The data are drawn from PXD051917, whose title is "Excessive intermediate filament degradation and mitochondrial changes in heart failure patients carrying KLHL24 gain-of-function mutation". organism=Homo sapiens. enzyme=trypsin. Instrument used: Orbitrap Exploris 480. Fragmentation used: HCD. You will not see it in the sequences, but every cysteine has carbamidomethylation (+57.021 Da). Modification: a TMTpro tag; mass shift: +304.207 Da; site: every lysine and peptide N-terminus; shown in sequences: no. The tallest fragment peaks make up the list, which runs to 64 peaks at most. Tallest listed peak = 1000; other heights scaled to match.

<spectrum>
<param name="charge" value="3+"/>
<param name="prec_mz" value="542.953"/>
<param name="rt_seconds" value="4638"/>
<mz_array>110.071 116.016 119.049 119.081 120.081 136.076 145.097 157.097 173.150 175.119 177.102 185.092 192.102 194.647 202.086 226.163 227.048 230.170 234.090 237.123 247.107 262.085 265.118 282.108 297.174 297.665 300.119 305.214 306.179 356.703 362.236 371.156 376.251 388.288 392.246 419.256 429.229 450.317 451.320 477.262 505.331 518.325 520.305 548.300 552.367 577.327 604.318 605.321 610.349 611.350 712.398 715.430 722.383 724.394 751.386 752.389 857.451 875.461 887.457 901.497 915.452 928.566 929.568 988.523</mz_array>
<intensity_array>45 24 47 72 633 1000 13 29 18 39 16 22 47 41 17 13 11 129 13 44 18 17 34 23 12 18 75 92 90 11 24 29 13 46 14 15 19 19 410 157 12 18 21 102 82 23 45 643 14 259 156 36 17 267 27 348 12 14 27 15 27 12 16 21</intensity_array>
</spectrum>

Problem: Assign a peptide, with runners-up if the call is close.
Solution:
- GDAGFYTCK, probability 0.99

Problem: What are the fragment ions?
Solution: F immonium = 120.081; Y immonium = 136.076; y1++ = 226.163; TC-CO internal = 234.090; YT-CO internal = 237.123; YT-H2O internal = 247.107; TC internal = 262.085; YT internal = 265.118; y2-NH3++ = 297.665; cleaved tag = 305.214; y2++ = 306.179; y3++ = 356.703; b1 = 362.236; y4-H2O++ = 429.229; y1 = 451.320; b2 = 477.262; a3 = 520.305; b3 = 548.300; a4 = 577.327; b4 = 605.321; y2 = 611.350; y3 = 712.398; a5 = 724.394; b5 = 752.389; y4-H2O = 857.451; y4 = 875.461; a6 = 887.457; b6 = 915.452